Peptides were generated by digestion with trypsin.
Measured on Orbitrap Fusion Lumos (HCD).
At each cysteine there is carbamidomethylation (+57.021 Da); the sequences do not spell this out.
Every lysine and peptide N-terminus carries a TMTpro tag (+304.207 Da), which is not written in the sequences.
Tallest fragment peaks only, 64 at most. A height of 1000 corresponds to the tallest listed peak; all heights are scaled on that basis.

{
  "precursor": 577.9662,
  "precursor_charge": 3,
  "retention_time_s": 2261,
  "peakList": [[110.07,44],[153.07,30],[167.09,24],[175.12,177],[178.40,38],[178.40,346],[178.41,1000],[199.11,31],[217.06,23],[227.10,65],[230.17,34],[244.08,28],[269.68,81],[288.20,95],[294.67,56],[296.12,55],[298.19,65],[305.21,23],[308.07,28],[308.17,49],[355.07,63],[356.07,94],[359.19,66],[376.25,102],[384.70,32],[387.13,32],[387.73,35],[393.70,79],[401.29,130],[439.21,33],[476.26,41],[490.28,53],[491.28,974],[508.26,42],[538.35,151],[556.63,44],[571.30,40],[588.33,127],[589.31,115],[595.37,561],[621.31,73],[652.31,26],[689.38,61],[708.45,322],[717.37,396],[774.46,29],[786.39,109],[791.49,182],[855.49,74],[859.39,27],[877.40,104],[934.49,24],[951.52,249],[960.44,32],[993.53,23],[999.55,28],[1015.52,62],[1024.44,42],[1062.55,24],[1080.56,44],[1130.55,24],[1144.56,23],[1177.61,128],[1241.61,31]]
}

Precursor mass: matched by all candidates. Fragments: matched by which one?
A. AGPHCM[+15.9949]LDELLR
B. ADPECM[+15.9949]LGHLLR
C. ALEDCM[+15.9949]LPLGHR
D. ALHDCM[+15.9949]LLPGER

Option B: ADPECM[+15.9949]LGHLLR.

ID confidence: 0.99
Assignments: 110.07 is imm. H, 175.12 is y1, 199.11 is int PE-CO, 227.10 is int PE, 269.68 is y4++, 288.20 is y2, 298.19 is y5++, 305.21 is tag ion, 308.07 is int CM[+15.9949], 308.17 is int LGH, 376.25 is b1, 387.13 is int PEC, 401.29 is y3, 476.26 is y8-CH4SO++, 491.28 is b2, 508.26 is y8++, 538.35 is y4, 556.63 is precursor-CH4SO+++, 588.33 is b3, 589.31 is y10-CH4SO++, 595.37 is y5, 621.31 is y10++, 689.38 is a4, 708.45 is y6, 717.37 is b4, 791.49 is y7-CH4SO, 855.49 is y7, 859.39 is b5-H2O, 877.40 is b5, 951.52 is y8-CH4SO, 960.44 is b6-CH4SO, 1015.52 is y8, 1024.44 is b6, 1080.56 is y9-CH4SO, 1130.55 is b8-CH4SO, 1144.56 is y9, 1177.61 is y10-CH4SO, 1241.61 is y10